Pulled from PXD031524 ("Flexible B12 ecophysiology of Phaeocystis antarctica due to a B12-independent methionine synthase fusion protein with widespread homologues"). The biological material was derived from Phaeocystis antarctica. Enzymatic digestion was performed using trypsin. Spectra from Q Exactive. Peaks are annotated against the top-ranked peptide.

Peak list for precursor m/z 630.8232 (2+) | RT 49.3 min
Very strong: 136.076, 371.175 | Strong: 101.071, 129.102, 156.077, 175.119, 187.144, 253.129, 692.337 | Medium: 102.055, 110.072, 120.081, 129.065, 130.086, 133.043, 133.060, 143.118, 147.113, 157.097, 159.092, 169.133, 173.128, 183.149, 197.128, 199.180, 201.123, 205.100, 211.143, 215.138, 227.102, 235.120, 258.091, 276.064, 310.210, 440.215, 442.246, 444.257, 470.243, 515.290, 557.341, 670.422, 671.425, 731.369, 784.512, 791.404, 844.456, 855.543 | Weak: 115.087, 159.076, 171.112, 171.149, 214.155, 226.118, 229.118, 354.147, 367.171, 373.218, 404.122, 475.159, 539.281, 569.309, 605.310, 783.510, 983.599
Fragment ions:
| m/z | ion |
|---|---|
| 102.055 | imm. E |
| 110.072 | imm. H |
| 133.043 | a1 |
| 156.077 | y1 |
| 235.120 | y2-H2O |
| 253.129 | y2 |
| 258.091 | b2 |
| 310.210 | internal-PLV |
| 367.171 | y3 |
| 371.175 | b3 |
| 440.215 | internal-PEVN |
| 442.246 | a4 |
| 470.243 | b4 |
| 569.309 | b5 |
| 692.337 | y6 |
| 791.404 | y7 |
Best candidate: C(+57.02)PLVVPEVNPH [very strong]
Formula: C56H89N15O16S
Error: -1.1 ppm
Matched intensity: 33%
Bond coverage: 7 of 10
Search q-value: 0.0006
Organism: Phaeocystis antarctica
Peptide ends: one end was not made by the enzyme